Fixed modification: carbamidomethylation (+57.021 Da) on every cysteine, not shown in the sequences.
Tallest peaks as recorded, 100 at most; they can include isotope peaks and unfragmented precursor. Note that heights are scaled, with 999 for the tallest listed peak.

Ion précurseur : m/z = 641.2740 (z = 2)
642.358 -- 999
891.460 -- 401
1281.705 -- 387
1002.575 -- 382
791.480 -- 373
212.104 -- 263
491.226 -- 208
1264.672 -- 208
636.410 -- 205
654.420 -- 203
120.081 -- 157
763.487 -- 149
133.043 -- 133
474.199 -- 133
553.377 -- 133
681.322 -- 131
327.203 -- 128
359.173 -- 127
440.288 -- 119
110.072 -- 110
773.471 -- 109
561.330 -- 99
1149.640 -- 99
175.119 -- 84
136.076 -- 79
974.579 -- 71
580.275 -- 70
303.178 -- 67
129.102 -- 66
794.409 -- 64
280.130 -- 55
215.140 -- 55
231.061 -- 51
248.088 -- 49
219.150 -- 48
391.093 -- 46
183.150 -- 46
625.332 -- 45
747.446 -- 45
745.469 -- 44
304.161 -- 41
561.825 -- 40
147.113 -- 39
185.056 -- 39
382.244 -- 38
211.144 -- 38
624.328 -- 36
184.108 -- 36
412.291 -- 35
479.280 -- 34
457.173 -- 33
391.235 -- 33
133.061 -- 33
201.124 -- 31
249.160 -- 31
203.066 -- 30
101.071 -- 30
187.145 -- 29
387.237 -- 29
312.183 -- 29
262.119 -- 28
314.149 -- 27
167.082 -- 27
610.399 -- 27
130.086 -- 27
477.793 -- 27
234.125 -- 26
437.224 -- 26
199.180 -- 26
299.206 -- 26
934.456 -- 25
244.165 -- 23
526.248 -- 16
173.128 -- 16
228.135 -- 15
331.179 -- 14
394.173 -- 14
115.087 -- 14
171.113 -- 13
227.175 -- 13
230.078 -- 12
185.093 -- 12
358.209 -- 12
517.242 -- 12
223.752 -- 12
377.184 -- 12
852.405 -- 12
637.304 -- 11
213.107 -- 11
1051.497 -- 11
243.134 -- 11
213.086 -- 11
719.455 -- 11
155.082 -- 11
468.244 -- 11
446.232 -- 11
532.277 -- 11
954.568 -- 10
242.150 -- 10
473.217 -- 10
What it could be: {"DDCPLTFEER": "almost certain"}
Mods: only the fixed ones
Molecular formula: C53H80N14O21S
Theoretical neutral mass: 1280.5343 Da
Cleavages seen: 7 of 9
Residues the ladder does not order: F7-E8
Interpreted peaks: 175.12: y1, 304.16: y2, 580.28: y4, 681.32: y5, 794.41: y6, 891.46: y7, 446.23: y7^2, 1051.50: y8, 526.25: y8^2, 231.06: b2, 391.09: b3, 437.22: y7-18^2, 517.24: y8-18^2, 203.07: a2, 120.08: F immonium, 133.04: C(cam) immonium

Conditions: The sample was prepared from Sordaria macrospora. Conditions of this sample: material: mycelium; medium: biomalt maize medium (BMM), liquid; time: 3 days growth; extract: anti-TagRFP-T pulldown, in-gel tryptic digest. Proteolysis was carried out with trypsin. The instrument in this experiment was Q Exactive HF. These are deconvoluted peaks, so an ion of higher charge, the precursor included, can appear at its 1+ m/z.